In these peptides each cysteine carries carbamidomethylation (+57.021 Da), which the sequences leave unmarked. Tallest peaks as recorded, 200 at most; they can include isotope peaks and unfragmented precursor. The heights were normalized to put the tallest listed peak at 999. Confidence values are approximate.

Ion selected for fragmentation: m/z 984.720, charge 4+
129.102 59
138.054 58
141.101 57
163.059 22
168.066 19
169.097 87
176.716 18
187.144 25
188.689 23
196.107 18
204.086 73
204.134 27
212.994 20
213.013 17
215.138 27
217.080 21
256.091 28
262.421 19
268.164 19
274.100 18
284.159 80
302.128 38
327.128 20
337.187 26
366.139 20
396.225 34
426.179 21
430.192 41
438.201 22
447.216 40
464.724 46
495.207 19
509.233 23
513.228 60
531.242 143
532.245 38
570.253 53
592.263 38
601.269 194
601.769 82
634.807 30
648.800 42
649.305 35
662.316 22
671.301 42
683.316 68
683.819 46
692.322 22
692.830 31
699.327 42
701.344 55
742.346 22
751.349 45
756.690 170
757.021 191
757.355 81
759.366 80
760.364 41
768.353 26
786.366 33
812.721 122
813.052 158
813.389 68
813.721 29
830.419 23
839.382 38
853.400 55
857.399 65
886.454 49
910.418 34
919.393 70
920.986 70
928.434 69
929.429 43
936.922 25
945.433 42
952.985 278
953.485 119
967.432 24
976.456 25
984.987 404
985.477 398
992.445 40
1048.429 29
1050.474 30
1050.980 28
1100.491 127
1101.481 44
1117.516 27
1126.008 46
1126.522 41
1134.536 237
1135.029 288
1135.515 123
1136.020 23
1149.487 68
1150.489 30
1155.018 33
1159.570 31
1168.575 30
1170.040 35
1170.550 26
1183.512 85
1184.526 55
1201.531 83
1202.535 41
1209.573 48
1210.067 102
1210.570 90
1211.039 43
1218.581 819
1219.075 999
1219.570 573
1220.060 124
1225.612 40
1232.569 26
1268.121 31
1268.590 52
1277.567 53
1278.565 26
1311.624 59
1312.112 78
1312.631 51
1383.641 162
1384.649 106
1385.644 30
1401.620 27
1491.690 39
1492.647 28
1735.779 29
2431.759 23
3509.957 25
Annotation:
- y(2), 204.134
- y(4), 447.216
- y(6), 662.316
- y(7), 759.366
- y(8), 919.393
- y(9), 1048.429
- y(10), 1149.487
- y(11), 1277.567
- y(13), 1491.690
- y(15), 1735.779
- y(16)^2+, 936.922
- y(18)^2+, 1050.474
- y(20)^2+, 1134.536
- y(20)^3+, 756.690
- y(21)^2+, 1170.040
- y(22)^2+, 1218.581
- y(22)^3+, 812.721
- y(23)^2+, 1268.121
- y(24)^2+, 1311.624
- b(4), 430.192
- b(5), 531.242
- b(7), 699.327
- b(8), 786.366
- b(9), 857.399
- b(10), 928.434
- b(10)^2+, 464.724
- b(12), 1100.491
- b(13), 1201.531
- b(13)^2+, 601.269
- b(15), 1401.620
- y(1)-H2O, 129.102
- y(7)-NH3, 742.346
- y(17)-NH3^2+, 992.445
- y(20)-NH3^2+, 1126.008
- y(22)-H2O^2+, 1209.573
- y(22)-NH3^2+, 1210.067
- b(5)-H2O, 513.228
- b(8)-H2O, 768.353
- b(9)-H2O, 839.382
- b(10)-H2O, 910.418
- b(11)-H2O, 967.432
- b(13)-H2O, 1183.512
- b(13)-H2O^2+, 592.263
- b(14)-H2O^2+, 648.800
- b(15)-H2O, 1383.641
- b(15)-H2O^2+, 692.322
- int PA-CO, 141.101
- int PA, 169.097
- int TL-CO, 187.144
- int TL, 215.138
- int DT, 217.080
- int VPA, 268.164
- int SVP, 284.159
- int PAPA, 337.187
- int PAVQ, 396.225
- b(5) iso1, 532.245
- b(13)^2+ iso1, 601.769
- b(14)-H2O^2+ iso1, 649.305
- b(15)-H2O^2+ iso1, 692.830
- y(20)^3+ iso1, 757.021
- y(20)^3+ iso2, 757.355
- y(7) iso1, 760.364
- y(22)^3+ iso1, 813.052
- y(22)^3+ iso2, 813.389
- y(22)^3+ iso3, 813.721
- b(10) iso1, 929.429
- y(18)^2+ iso1, 1050.980
- y(20)^2+ iso1, 1135.029
- y(10) iso1, 1150.489
- y(21)^2+ iso1, 1170.550
- b(13)-H2O iso1, 1184.526
- b(13) iso1, 1202.535
- y(22)-NH3^2+ iso1, 1210.570
- y(22)^2+ iso1, 1219.075
- y(22)^2+ iso2, 1219.570
- y(11) iso1, 1278.565
- b(15)-H2O iso1, 1384.649
- b(15)-H2O iso2, 1385.644
Matches:
1. [+27.9949]-TKGDTPASAAGDTLSVPAPAVQHEDTIKTECPNTNEGK: 75%
2. T[+27.9949]KGDTPASAAGDTLSVPAPAVQHEDTIKTECPNTNEGK: 10%
These differ only in where the modification sits.

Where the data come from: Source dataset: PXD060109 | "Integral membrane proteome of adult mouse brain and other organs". Sample species: Mus musculus. Experimental condition: genotype: wild type; material: spleen; extract: integral membrane fraction (carbonate-extracted); time: adult. Protease: trypsin.